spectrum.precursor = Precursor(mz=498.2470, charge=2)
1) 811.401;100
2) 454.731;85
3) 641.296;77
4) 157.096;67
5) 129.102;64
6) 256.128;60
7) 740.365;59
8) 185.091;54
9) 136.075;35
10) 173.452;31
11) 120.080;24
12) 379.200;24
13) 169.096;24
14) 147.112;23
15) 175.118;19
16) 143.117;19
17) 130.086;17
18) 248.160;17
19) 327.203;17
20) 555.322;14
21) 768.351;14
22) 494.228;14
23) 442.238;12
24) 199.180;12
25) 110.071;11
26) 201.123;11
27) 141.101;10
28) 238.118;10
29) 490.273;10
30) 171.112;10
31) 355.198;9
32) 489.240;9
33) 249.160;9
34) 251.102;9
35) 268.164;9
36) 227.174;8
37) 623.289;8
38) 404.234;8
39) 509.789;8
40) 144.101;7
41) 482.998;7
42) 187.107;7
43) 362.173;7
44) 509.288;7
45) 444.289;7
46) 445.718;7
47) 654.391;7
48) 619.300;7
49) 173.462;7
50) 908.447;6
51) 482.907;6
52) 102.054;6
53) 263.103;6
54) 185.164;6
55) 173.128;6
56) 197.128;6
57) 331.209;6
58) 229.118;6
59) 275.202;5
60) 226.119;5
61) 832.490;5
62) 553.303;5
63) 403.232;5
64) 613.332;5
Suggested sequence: SPAVFDMTK (99%)
Chemical formula: C44H70N10O14S
Residues whose order the peaks leave open: none
Matched peaks:
120.08,Imm-F
129.10,y1-H2O
130.09,y1-NH3
141.10,internal PA-CO
143.12,internal AV-CO
147.11,y1
157.10,a2
169.10,internal PA
171.11,internal AV
185.09,b2
238.12,b3-H2O
248.16,y2
256.13,b3
263.10,internal FD
268.16,internal PAV
327.20,a4
355.20,b4
362.17,y3-NH3
379.20,y3
445.72,y8-H2O²⁺
454.73,y8²⁺
489.24,p-H2O²⁺
494.23,y4
623.29,y5-H2O
641.30,y5
740.37,y6
811.40,y7
908.45,y8

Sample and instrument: Experimental condition: material: cell lysate; treatment: vehicle (DMSO); time: 4 h. Proteins were proteolysed with trypsin. Instrument for these spectra: Orbitrap Fusion.